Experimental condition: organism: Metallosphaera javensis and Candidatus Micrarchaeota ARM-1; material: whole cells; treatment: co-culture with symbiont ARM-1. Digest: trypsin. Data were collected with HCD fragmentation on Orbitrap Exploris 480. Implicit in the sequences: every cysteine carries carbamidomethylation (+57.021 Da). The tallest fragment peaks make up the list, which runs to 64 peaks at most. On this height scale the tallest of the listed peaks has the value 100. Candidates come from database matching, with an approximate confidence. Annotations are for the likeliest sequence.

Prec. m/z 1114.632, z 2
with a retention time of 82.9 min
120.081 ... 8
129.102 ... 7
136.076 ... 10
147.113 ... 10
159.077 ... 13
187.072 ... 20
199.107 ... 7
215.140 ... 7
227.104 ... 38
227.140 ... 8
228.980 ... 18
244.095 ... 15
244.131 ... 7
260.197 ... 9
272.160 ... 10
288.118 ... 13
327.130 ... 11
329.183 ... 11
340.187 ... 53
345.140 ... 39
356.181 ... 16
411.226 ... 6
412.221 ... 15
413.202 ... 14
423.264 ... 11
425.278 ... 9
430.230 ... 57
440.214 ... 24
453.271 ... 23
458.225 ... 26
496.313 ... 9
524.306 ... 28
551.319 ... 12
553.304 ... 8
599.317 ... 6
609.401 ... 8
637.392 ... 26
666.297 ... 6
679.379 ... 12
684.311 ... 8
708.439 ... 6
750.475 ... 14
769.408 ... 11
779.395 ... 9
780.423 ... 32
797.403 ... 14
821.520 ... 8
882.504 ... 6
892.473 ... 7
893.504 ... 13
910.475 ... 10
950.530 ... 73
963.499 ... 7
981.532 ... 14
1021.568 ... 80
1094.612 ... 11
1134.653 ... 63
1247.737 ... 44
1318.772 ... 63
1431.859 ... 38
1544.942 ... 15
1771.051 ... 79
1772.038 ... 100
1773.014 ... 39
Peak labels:
147.11 y1 +K
260.20 y2 +L
423.26 y3 +Y
551.32 y4 +Q
679.38 y5 +Q
780.42 y6 +T
893.50 y7 +L
950.53 y8 +G
1021.57 y9 +A
1134.65 y10 +L
1247.74 y11 +L
1318.77 y12 +A
1431.86 y13 +L
1544.94 y14 +L
1771.05 y16 +PE
159.08 b2 +TG
288.12 b3 +E
345.14 b4 +G
458.23 b5 +L
684.31 b7 +PE
797.40 b8 +L
910.48 b9 +L
981.53 b10 +A
1094.61 b11 +L
129.10 y1-H2O
327.13 b4-H2O
440.21 b5-H2O
779.40 b8-H2O
892.47 b9-H2O
430.23 a5
769.41 a8
187.07 int GE
199.11 int PE-CO
215.14 int LT
227.10 int PE
244.10 int GEG
272.16 int GLT
340.19 int LPE
453.27 int LPEL
524.31 int PELLA
637.39 int PELLAL
136.08 Imm-Y
Hits:
  TGEGLPELLALLAGLTQQYLK (confidence 0.99)
Formula: C102H170N24O31
Theoretical neutral mass: 2227.2464 Da
Cleavages seen: 18 of 20
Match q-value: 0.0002
Measured neutral mass: 2227.249 Da
Order not shown by the fragments: T1-G2, P6-E7